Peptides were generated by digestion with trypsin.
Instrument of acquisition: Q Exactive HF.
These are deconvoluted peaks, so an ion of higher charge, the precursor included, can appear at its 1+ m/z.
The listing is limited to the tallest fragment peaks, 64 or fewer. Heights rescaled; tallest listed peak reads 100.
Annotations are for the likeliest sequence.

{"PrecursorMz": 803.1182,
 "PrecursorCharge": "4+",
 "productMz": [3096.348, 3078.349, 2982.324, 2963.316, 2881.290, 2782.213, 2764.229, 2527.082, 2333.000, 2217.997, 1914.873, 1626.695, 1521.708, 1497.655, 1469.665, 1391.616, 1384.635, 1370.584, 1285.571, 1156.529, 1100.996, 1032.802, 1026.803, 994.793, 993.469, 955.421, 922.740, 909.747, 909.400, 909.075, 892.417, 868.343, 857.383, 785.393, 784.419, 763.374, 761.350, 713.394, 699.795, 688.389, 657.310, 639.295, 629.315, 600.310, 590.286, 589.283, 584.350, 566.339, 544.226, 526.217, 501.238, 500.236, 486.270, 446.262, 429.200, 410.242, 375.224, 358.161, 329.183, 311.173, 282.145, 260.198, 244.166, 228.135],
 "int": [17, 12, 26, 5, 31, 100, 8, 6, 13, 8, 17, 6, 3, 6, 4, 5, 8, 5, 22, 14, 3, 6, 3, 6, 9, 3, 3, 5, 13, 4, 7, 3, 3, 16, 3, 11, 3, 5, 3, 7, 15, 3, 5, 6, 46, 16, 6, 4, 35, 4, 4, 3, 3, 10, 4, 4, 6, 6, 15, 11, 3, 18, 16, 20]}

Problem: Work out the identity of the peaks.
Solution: {"2782.21": "y25", "2881.29": "y26", "2982.32": "y27", "1285.57": "y10", "228.14": "b2", "3096.35": "y28", "1914.87": "y16", "244.17": "y2", "329.18": "b3", "1156.53": "y9", "2333.00": "y20", "3078.35": "y28-18", "311.17": "b3-18", "763.37": "y6", "993.47": "y8", "2764.23": "y25-18", "1384.64": "y11", "2218.00": "y19", "892.42": "y7", "2527.08": "y22", "994.79": "y27^3", "600.31": "y5", "1032.80": "y28^3", "1391.62": "y25^2", "909.08": "y24^3", "410.24": "b4-18", "1521.71": "y12", "761.35": "y12^2", "1101.00": "y19-17^2", "486.27": "y4", "639.30": "b13-18^2"}

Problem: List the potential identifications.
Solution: INTVGPTGHDSTDAHGQHVEYTEYNNQPK 99%

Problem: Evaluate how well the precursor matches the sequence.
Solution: The calculated value is m/z 803.1184, and the resulting error is -0.3 ppm.

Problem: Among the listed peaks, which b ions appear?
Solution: b2 and b3.

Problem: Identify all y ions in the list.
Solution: y2, y4, y5, y6, y7, y8, y9, y10, y11, y12, y16, y19, y20, y22, y24, y25, y26, y27 and y28.

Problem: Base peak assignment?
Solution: m/z 2782.213 is identified as y25, representing the last 25 residues (GPTGHDSTDAHGQHVEYTEYNNQPK), charge 1+.